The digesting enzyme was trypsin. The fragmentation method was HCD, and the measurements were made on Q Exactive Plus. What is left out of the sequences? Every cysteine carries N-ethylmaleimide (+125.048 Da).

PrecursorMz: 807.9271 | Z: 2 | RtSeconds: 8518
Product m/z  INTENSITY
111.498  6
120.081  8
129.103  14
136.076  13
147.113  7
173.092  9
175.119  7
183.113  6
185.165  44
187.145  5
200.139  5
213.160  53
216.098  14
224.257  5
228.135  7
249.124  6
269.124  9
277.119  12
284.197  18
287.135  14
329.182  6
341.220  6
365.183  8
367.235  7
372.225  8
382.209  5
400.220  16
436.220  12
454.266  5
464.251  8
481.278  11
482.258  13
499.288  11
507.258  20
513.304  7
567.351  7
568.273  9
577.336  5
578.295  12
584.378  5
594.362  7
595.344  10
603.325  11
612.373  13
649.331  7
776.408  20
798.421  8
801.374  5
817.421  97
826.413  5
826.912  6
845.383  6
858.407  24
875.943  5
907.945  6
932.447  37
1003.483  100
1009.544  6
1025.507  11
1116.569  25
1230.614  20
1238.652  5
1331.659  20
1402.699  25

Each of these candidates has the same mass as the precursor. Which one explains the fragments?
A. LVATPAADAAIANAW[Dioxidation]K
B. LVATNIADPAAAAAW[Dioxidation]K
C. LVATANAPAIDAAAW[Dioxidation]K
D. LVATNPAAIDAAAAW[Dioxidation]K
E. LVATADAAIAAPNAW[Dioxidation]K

Select B (LVATNIADPAAAAAW[Dioxidation]K).

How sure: 0.90
Ions assigned: {"y1-H2O": 129.103, "y1": 147.113, "internal AT": 173.092, "a2": 185.165, "internal NI-CO": 200.139, "b2": 213.160, "internal TN": 216.098, "internal NI": 228.135, "internal ATN-H2O": 269.124, "b3": 284.197, "internal ATN": 287.135, "internal TNI": 329.182, "y2": 365.183, "b4-H2O": 367.235, "internal PAAAA": 382.209, "internal ATNI": 400.220, "y3": 436.220, "b5-H2O": 481.278, "b5-NH3": 482.258, "b5": 499.288, "y4": 507.258, "y5": 578.295, "a6": 584.378, "b6-H2O": 594.362, "b6-NH3": 595.344, "b6": 612.373, "y6": 649.331, "y8": 817.421, "y9": 932.447, "y10": 1003.483, "y11": 1116.569, "y12": 1230.614, "y13": 1331.659, "y14": 1402.699}